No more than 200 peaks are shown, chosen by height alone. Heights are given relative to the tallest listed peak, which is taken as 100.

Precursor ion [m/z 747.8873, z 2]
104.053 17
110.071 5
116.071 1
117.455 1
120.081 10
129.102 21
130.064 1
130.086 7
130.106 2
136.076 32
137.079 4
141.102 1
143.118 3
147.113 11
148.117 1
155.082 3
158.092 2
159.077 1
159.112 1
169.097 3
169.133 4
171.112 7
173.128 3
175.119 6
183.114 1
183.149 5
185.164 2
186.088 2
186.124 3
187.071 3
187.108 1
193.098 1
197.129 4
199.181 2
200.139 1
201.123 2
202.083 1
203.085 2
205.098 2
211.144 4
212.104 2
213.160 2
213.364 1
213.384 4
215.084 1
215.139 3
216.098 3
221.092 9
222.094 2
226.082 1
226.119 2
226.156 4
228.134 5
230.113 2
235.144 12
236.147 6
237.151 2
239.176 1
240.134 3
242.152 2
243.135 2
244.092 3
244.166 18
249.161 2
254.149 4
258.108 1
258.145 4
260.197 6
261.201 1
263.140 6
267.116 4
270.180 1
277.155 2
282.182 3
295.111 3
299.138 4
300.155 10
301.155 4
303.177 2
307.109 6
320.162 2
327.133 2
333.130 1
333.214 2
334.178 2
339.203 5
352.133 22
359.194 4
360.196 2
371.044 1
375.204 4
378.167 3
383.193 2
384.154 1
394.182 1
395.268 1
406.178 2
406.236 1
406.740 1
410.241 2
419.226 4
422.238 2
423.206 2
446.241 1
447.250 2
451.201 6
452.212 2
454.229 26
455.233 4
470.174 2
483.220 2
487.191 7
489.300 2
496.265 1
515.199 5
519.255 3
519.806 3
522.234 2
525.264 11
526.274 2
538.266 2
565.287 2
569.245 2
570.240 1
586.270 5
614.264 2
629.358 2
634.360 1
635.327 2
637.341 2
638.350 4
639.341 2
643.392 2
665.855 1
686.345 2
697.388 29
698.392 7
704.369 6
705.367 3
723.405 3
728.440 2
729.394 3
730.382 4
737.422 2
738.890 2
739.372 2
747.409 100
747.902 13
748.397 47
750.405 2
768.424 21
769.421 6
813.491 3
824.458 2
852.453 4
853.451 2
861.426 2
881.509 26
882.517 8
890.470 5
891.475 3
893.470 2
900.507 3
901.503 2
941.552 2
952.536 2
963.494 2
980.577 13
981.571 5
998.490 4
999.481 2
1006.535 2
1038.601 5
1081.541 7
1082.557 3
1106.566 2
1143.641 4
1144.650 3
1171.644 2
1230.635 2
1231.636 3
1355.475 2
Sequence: YGMYVIAPIQDPK, probability 0.99
Modifications: none; Chemical formula: C70H107N15O19S; Calculated monoisotopic mass: 1493.7588 Da; Cleavages seen: 9 of 12; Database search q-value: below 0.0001
Peak assignments:
- imm(M), 104.053
- y1-H2O, 129.102
- y1-NH3, 130.086
- y1-H2O 13C, 130.106
- imm(Y), 136.076
- imm(Y) 13C, 137.079
- y1, 147.113
- y1 13C, 148.117
- a2, 193.098
- b2, 221.092
- b2 13C, 222.094
- y2-H2O, 226.156
- y2, 244.166
- int IAP, 282.182
- int PIQ, 339.203
- b3, 352.133
- y3, 359.194
- y3 13C, 360.196
- int MYV, 394.182
- int IAPI, 395.268
- int APIQ, 410.241
- int GMYV, 451.201
- int PIQD, 454.229
- int PIQD 13C, 455.233
- b4, 515.199
- a5, 586.270
- b5, 614.264
- y6, 697.388
- y6 13C, 698.392
- p-NH3²⁺, 739.372
- y7, 768.424
- y7 13C, 769.421
- y8, 881.509
- y8 13C, 882.517
- y9, 980.577
- y10, 1143.641
- y10 13C, 1144.650

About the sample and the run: The sample under study is from Maribacter sp. MAR_2009_72. Sample conditions: strain: MAR_2009_72 (DSM 29384); material: cells; medium: HaHa_100V with 0.3 g/L casamino acids; treatment: galactose; dose: 2 g/L; time: harvest at OD600 0.25. enzyme=trypsin. The instrument in this experiment was Q Exactive HF; ions were fragmented by HCD.